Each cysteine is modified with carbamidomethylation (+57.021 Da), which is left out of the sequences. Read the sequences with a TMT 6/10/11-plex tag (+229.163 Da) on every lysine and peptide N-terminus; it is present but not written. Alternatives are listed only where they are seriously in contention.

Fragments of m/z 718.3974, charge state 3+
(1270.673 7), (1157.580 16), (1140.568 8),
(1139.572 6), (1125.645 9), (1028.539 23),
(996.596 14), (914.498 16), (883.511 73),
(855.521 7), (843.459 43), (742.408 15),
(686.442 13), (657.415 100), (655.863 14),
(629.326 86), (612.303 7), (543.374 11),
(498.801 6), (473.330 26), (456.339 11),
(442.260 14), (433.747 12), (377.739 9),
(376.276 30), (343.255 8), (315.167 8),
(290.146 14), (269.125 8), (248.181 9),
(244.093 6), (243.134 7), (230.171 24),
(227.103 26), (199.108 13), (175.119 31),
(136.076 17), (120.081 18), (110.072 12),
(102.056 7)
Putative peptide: LISNPEIENATIPIEDR
Assignment confidence: 99%
Mods: only the fixed ones
Calculated monoisotopic mass: 2152.1579 Da
Precursor error: +5.8 ppm
Share of listed intensity explained: 75%
Bonds covered: 13 of 16
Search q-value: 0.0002
From protein: Apolipoprotein N (Apon, A6KSB3)
Position in protein: 211-227
Observed mass: 2152.170 Da
Assigned peaks:
175.119 y1
290.146 y2
629.326 y5
315.167 y5²⁺
742.408 y6
843.459 y7
914.498 y8
1028.539 y9
1157.580 y10
1270.673 y11
343.255 b1
456.339 b2
543.374 b3
657.415 b4
883.511 b6
996.596 b7
1125.645 b8
612.303 y5-NH3
1139.572 y10-H2O
855.521 a6
199.108 PE-CO internal
227.103 PE internal
243.134 EI internal
244.093 EN internal
102.056 imm(E)
230.171 whole tag

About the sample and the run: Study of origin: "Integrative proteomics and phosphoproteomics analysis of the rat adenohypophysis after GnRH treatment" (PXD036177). Sample: Rattus norvegicus. The sample: material: adenohypophysis; multiplexed conditions: negative control and GnRH (gonadorelin) treated. The peptides result from digestion with trypsin. Instrument: Q Exactive HF (fragmentation by HCD).